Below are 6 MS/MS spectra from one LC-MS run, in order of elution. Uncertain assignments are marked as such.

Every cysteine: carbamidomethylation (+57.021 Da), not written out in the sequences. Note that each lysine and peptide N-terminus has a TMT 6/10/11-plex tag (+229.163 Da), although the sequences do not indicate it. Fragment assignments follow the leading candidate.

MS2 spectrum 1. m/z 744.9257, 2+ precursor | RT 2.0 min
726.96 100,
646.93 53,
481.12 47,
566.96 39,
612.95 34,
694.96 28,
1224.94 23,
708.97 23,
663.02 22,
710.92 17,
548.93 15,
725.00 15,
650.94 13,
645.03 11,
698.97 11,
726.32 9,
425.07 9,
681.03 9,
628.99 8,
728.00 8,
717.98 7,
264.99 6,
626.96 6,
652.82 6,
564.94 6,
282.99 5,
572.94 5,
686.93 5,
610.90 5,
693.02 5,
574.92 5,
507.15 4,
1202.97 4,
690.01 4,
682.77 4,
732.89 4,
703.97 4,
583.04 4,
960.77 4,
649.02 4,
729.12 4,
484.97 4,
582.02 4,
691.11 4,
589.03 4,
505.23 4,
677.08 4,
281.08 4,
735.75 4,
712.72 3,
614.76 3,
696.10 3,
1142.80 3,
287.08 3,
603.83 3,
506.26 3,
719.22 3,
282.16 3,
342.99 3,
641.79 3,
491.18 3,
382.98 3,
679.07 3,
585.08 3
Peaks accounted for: no assignments
ID: no reliable match

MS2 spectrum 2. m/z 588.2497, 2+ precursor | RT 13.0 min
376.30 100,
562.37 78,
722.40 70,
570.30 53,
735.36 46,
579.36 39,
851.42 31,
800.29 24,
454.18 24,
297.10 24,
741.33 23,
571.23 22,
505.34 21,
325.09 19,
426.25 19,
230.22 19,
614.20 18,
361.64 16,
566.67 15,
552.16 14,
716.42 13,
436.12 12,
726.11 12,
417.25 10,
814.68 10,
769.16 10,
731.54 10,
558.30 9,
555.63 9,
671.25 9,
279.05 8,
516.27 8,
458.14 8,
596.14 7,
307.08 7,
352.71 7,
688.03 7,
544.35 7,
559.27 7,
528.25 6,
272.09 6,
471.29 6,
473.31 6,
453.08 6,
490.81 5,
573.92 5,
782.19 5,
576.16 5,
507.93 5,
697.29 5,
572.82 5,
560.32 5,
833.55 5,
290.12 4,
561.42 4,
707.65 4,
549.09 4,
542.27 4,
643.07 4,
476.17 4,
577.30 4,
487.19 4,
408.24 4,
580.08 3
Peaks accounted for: no assignments
ID: none found

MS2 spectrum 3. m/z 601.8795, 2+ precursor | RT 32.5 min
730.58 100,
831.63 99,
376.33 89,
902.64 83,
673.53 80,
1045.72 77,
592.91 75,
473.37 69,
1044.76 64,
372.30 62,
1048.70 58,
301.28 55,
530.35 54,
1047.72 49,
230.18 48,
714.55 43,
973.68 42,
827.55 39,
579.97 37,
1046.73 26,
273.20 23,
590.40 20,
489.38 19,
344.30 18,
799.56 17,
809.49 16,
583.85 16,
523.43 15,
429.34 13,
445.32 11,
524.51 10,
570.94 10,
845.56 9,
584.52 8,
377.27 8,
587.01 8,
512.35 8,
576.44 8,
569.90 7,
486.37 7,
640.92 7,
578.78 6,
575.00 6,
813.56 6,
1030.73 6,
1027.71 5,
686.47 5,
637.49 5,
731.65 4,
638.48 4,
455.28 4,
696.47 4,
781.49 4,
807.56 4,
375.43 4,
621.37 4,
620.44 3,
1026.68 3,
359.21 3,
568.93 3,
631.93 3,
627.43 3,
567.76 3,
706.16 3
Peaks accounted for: a1 = 273.20, b1 = 301.28, a2 = 344.30, b2 = 372.30, y1 = 376.33, y1 iso1 = 377.27, b3 = 486.37, y2 = 489.38, p-H2O++ = 592.91, a5 = 686.47, b5-H2O = 696.47, b5 = 714.55, a6 = 799.56, b6-H2O = 809.49, y5-H2O = 813.56, b6 = 827.55, y5 = 831.63, y6 = 902.64
ID: AANLDLK (0.35)

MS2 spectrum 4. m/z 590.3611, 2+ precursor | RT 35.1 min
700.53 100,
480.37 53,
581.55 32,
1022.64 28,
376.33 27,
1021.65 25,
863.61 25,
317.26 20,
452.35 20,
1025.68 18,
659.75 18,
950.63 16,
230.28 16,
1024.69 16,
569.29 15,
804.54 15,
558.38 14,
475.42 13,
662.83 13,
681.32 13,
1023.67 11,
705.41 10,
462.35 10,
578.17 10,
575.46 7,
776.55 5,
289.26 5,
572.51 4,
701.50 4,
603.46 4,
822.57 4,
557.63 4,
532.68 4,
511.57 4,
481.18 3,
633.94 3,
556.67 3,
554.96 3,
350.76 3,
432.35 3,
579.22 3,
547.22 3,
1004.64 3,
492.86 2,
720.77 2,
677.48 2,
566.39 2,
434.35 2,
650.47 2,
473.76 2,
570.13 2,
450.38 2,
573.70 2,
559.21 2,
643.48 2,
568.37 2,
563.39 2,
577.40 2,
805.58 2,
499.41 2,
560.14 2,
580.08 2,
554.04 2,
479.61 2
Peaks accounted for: no assignments
ID: unidentified

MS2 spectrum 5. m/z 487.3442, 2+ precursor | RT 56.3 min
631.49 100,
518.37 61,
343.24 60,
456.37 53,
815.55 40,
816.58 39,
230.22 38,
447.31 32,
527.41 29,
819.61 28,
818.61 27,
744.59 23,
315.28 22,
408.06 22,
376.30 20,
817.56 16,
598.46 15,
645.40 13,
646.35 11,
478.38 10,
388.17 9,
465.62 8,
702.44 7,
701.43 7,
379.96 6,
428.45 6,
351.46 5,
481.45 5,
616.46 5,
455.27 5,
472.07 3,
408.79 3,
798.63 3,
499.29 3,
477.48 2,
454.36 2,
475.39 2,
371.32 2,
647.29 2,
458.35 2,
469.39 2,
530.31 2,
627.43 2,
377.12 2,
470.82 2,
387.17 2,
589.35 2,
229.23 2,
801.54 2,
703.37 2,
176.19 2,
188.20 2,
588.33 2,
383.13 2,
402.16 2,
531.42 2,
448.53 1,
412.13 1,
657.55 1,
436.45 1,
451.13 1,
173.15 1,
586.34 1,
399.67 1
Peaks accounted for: no assignments
ID: no confident match

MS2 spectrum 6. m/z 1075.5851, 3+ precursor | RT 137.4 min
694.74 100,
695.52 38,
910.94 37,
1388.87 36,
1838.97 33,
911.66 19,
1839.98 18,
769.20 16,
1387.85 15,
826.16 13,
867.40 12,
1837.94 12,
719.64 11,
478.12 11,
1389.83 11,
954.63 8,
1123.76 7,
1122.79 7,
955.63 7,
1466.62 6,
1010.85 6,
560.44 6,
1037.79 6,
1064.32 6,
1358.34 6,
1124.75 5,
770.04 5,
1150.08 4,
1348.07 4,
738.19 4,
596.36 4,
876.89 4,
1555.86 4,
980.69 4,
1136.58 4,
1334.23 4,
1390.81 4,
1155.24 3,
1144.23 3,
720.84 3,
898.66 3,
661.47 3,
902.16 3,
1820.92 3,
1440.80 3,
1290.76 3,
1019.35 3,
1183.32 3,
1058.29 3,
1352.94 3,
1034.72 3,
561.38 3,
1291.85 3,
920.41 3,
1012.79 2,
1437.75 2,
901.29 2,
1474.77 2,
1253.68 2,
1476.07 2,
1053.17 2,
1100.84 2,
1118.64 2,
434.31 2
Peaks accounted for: no assignments
ID: no reliable match

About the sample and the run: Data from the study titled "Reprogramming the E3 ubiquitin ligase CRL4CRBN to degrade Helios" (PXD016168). The sample under study is from Homo sapiens. Conditions of this sample: run type: fraction series; strain: Jurkat; material: cells; health: T-cell acute lymphoblastic leukemia cell line; time: 4 hours; tmt channels: vehicle (DMSO) x3, ALV1 1 µM, ALV2 1 µM; fraction: 11. Proteolysis: trypsin. Acquired on Orbitrap Fusion Lumos with CID. Fragment tolerance: 0.5 m/z.